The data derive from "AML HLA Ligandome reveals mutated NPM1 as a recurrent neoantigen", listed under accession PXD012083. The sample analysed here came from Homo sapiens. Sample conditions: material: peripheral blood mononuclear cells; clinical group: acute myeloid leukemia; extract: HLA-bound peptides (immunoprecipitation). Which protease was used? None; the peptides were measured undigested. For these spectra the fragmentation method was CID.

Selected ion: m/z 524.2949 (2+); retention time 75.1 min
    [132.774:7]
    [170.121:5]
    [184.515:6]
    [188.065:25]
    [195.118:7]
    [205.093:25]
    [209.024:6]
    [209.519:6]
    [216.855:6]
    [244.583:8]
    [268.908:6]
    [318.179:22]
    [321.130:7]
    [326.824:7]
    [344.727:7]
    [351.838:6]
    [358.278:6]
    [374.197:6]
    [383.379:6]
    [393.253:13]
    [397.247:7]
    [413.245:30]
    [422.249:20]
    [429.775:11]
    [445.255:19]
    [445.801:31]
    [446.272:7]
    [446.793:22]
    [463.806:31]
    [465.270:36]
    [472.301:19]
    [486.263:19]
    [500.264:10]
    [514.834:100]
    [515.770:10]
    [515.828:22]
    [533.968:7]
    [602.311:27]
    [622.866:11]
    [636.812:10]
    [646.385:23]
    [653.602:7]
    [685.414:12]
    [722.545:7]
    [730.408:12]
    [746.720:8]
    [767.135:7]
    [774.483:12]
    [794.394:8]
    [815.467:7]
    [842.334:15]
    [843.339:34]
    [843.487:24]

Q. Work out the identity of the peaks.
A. y1 = 205.09, y2 = 318.18, y3 = 446.27, y5 = 646.39, y6 = 774.48, y7++ = 445.26, b6 = 602.31, b7 = 730.41, b8 = 843.49, b8++ = 422.25, b8-H2O++ = 413.25, precursor-NH3++ = 515.77

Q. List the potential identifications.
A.
#1 SADKTVKLW: very strong, 99%

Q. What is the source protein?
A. Phospholipase A-2-activating protein (PLAA, Q9Y263), residues 170 to 178.

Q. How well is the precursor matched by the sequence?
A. That is an error of -0.8 ppm, since the calculated m/z is 524.2953.

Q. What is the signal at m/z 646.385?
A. The peak at m/z 646.385 is the ion y5, which here means the last 5 residues (TVKLW), charge 1+.